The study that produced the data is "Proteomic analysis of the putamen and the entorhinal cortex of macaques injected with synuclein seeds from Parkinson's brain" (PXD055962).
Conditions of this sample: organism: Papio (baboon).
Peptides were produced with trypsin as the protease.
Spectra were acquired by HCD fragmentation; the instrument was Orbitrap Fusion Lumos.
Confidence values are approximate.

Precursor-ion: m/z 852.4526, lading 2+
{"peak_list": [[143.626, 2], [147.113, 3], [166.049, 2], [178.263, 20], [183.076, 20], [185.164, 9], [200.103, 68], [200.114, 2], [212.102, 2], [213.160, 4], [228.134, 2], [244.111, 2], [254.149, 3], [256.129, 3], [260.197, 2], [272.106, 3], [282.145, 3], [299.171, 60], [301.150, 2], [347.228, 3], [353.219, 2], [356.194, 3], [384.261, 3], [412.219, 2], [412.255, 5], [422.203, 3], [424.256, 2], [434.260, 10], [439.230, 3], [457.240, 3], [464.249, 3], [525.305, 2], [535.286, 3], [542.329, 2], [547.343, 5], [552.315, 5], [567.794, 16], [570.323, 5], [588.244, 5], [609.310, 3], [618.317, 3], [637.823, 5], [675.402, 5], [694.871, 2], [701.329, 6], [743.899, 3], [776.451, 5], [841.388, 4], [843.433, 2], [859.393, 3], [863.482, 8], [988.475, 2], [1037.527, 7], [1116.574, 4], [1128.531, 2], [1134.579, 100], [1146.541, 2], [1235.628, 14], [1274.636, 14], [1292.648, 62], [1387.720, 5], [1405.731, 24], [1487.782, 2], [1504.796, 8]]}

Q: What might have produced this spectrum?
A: AQVIGTPC(pam)STQISSLK (highly likely)

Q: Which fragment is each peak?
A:
1134.579 → y10
200.103 → b2
1292.648 → y12
299.171 → b3
1405.731 → y13
183.076 → b2-NH3
567.794 → y10^2
1235.628 → y11
1274.636 → y12-H2O
434.260 → y4
185.164 → int. VI-CO
1504.796 → y14
863.482 → y8
1037.527 → y9
701.329 → int. PC(pam)STQI
776.451 → y7
1387.720 → y13-H2O
412.255 → b4
588.244 → int. PC(pam)STQ
552.315 → b6-H2O
637.823 → y12-H2O^2
675.402 → y6
547.343 → y5
570.323 → b6
1116.574 → y10-H2O
213.160 → int. VI
347.228 → y3
272.106 → int. PC(pam)
384.261 → a4
743.899 → y14-H2O^2
256.129 → int. GTP
609.310 → y11-H2O^2
618.317 → y11^2
282.145 → b3-NH3
147.113 → y1
228.134 → int. QV
542.329 → a6
260.197 → y2
1487.782 → y14-NH3
244.111 → int. PC(pam)-CO